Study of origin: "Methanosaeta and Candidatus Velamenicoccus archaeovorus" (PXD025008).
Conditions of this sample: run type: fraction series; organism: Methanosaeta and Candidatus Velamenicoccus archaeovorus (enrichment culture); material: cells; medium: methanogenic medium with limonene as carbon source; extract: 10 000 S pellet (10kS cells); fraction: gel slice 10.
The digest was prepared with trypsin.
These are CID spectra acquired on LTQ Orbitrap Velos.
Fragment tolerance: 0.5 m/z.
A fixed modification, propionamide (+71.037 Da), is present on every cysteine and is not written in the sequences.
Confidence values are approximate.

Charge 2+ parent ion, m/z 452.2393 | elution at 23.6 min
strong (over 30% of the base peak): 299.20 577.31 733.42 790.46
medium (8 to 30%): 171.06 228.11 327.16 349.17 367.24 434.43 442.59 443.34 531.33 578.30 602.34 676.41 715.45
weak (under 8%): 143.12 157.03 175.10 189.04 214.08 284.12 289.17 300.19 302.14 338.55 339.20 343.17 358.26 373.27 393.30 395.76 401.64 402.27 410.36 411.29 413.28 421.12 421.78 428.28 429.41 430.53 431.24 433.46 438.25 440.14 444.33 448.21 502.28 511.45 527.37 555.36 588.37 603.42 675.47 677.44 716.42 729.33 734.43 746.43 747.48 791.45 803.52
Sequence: IGGVEVCR (high, 99%)
Modified residues: only the fixed ones
Chemical formula: C37H66N12O12S
Calculated mass: 902.4644 Da
Error: -0.4 ppm
Matched intensity: 70%
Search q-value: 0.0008
Neutral mass: 902.464 Da
Peak labels:
y1 175.10
y2 349.17
y3 448.21
y4 577.31
y4 2+ 289.17
y5 676.41
y6 733.42
y6 2+ 367.24
y7 790.46
b2 171.06
b3 228.11
b4 327.16
b6 555.36
b7 729.33
y3-NH3 431.24
y6-H2O 715.45
b5-H2O 438.25
a2 143.12
a4 299.20
a5 428.28
a6 527.37
prec-H2O 2+ 443.34
y4 iso1 578.30
y5 iso1 677.44
y6 iso1 734.43
y7 iso1 791.45